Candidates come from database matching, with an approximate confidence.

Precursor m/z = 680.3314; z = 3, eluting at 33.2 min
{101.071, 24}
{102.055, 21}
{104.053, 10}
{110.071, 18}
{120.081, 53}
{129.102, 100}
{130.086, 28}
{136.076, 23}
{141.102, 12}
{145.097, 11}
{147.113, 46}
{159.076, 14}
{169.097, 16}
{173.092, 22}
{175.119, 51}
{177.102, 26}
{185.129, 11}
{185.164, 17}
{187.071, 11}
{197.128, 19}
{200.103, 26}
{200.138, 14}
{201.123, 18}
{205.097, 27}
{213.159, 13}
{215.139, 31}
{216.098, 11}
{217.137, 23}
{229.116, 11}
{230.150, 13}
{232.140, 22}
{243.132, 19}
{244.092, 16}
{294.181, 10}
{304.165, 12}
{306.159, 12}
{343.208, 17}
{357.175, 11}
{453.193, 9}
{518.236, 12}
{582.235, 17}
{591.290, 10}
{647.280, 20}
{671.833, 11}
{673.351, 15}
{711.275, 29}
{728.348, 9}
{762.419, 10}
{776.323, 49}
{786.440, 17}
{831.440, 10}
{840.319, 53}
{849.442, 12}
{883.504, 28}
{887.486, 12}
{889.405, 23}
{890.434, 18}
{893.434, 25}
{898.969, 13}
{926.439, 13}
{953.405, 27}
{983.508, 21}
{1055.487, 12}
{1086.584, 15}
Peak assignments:
- y1, 175.119
- y2, 306.159
- y3, 453.193
- y4, 582.235
- y5, 711.275
- y6, 840.319
- y7, 953.405
- b2, 230.150
- b6, 673.351
- b7, 786.440
- b8, 887.486
- b10, 1086.584
- y4-CH4SO, 518.236
- y5-CH4SO, 647.280
- y6-CH4SO, 776.323
- y7-CH4SO, 889.405
- immonium Q, 101.071
- immonium E, 102.055
- immonium M, 104.053
Best match: TKEVNTLTAQIEEEM[Oxidation]MR, 0.80; TKEVNTLTAQIEEEMM[Oxidation]R, 0.15
Observed mass: 2037.972 Da

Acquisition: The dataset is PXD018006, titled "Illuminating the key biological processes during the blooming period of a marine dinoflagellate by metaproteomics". Species of origin: Prorocentrum donghaiense. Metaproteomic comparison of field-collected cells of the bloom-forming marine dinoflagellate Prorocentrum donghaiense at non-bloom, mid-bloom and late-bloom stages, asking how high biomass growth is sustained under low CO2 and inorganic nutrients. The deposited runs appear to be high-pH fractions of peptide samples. Sample details: material: cells (field phytoplankton); setting: coastal sea, dinoflagellate bloom area; extract: tryptic peptides, high-pH reversed-phase fraction. Protein cleavage by trypsin. Fragmentation was carried out by HCD, with Q Exactive HF as the instrument.